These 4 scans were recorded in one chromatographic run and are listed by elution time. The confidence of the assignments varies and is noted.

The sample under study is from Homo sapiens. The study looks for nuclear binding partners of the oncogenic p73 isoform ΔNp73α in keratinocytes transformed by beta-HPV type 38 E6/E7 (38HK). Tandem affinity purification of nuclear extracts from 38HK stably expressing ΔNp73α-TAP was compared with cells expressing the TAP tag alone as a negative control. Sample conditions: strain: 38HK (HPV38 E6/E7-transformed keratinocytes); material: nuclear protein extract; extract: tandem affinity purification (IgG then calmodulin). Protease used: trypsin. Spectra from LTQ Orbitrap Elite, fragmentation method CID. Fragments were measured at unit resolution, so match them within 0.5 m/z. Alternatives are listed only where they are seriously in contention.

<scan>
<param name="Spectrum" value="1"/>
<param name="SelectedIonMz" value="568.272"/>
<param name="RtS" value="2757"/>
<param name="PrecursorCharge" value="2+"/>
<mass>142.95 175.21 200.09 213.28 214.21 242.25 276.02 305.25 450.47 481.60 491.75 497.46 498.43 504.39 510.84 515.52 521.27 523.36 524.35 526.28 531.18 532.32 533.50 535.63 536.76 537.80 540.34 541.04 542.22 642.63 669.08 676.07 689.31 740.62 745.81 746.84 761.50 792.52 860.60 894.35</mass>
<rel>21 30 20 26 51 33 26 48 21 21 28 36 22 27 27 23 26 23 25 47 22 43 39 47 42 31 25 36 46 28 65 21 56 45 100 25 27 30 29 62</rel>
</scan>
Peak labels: y1 = 175.21, y3 = 450.47, y4 = 521.27, y7 = 894.35, b2 = 242.25, y4-17 = 504.39, a2 = 214.21
Best candidate: [Carbamidomethyl]-LAEDEAFQR
Confidence in the match: 40%
Alternatives: anything else - 60%

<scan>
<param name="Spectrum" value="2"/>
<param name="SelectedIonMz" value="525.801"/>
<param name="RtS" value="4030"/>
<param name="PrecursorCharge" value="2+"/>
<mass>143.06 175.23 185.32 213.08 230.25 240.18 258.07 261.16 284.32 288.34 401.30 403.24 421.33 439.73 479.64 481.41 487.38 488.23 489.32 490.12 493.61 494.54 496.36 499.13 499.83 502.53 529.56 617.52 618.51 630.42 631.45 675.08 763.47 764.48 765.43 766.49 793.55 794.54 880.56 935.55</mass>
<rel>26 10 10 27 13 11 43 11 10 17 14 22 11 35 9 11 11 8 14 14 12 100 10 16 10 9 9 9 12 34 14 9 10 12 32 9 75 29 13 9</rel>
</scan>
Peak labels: y1 = 175.23, y2 = 288.34, y3 = 401.30, y5 = 630.42, y6 = 793.55, y7 = 880.56, b2 = 258.07, b3 = 421.33, b6 = 763.47, b2-18 = 240.18, b3-18 = 403.24, a2 = 230.25, y5 13C = 631.45, y6 13C = 794.54
Best candidate: [Carbamidomethyl]-LSYTQLLR
Confidence in the match: 80%
Alternatives: anything else - 20%

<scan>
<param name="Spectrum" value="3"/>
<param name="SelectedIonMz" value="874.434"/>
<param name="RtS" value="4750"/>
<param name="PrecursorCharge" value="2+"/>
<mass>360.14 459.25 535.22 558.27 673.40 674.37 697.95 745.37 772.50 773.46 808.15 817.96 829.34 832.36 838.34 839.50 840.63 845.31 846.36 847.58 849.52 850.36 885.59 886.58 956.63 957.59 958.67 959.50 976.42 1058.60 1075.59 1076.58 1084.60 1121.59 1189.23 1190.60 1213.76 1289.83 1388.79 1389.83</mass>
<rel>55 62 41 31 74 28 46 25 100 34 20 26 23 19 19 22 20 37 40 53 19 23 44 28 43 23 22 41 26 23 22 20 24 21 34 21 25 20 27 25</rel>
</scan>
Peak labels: y3 = 360.14, y4 = 459.25, y5 = 558.27, y6 = 673.40, y7 = 772.50, y8 = 885.59, y9 = 956.63, y10 = 1084.60, y11 = 1213.76, b5 = 535.22, b9 = 976.42, b10 = 1075.59, b11 = 1190.60, b12 = 1289.83, b13 = 1388.79, b8-18 = 845.31, b8-17 = 846.36, b10-17 = 1058.60, y6 13C = 674.37, y7 13C = 773.46, y8 13C = 886.58, y9 13C = 957.59, b13 13C = 1389.83
Best candidate: [Carbamidomethyl]-GFGTDEQAIVDVVANR
Confidence in the match: 55%
Alternatives: GFGTD[Carbamidomethyl]EQAIVDVVANR - 5%; anything else - 40%
The peaks do not settle the modification site.

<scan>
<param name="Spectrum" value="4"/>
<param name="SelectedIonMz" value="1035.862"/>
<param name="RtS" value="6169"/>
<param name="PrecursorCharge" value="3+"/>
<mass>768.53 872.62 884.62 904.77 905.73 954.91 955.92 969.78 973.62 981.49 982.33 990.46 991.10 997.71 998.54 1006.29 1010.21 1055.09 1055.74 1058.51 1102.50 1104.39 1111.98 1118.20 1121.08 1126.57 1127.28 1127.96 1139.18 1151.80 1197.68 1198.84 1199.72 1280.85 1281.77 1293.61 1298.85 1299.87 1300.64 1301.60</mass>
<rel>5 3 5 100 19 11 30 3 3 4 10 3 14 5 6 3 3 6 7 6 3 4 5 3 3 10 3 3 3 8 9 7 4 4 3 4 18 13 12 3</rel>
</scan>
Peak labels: y7 = 768.53, y17^2 = 904.77, y18^2 = 954.91, y20^2 = 1055.09, b9 = 884.62, b10 = 997.71, b12 = 1197.68, b13 = 1298.85, b13-18 = 1280.85, b12 13C = 1198.84, b13-18 13C = 1281.77, b13 13C = 1299.87
Best candidate: MGVEAVIALLEATPDTPAC[Carbamidomethyl]VVSLN[Deamidated]GNHAVR
Confidence in the match: 50%
Alternatives: MGVEAVIALLEATPDTPAC[Carbamidomethyl]VVSLNGN[Deamidated]HAVR - 10%; anything else - 40%
The peaks do not settle the modification site.